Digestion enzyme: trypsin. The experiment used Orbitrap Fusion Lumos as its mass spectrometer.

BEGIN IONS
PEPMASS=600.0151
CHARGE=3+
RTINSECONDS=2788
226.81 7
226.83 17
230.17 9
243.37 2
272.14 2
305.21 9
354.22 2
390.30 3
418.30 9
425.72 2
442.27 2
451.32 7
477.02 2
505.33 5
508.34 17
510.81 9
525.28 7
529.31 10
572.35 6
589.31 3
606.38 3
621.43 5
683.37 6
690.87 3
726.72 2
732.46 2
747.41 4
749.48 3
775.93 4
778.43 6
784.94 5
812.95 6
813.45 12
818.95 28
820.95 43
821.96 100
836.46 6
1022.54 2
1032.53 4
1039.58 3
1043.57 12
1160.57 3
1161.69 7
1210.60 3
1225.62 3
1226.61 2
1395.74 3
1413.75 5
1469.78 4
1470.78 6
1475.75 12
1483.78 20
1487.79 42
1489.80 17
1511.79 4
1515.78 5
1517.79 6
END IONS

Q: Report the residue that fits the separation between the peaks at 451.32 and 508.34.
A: Observed difference: 57.02. Matching residue: glycine (G). Residue mass: 57.02.

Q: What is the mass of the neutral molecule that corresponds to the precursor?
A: Using (m/z − 1.00728) × 3, the mass is 1797.023 Da.

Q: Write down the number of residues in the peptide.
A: The peptide has 11 residues.

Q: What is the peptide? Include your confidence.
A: [+304.2071]-LSTGDRDQIGK[+304.2071]
Estimated confidence: near certain

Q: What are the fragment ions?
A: 451.32 y1, 508.34 y2, 621.43 y3, 749.48 y4, 510.81 y6++, 690.87 y10++, 418.30 b1, 505.33 b2, 606.38 b3, 778.43 b5, 525.28 b7++, 589.31 b8++, 732.46 y4-NH3, 1032.53 b7-NH3, 390.30 a1, 305.21 intact tag

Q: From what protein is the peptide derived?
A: Uncharacterized protein (Bd0173, Q6MRB7), residues 502 to 512.

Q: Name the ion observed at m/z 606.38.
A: Assignment for m/z 606.38: b3, i.e. the first 3 residues (LST), charge 1+.

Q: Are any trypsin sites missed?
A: 1, located after R6.

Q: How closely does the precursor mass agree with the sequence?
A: From the calculated m/z, 600.0153, an error of -0.4 ppm follows.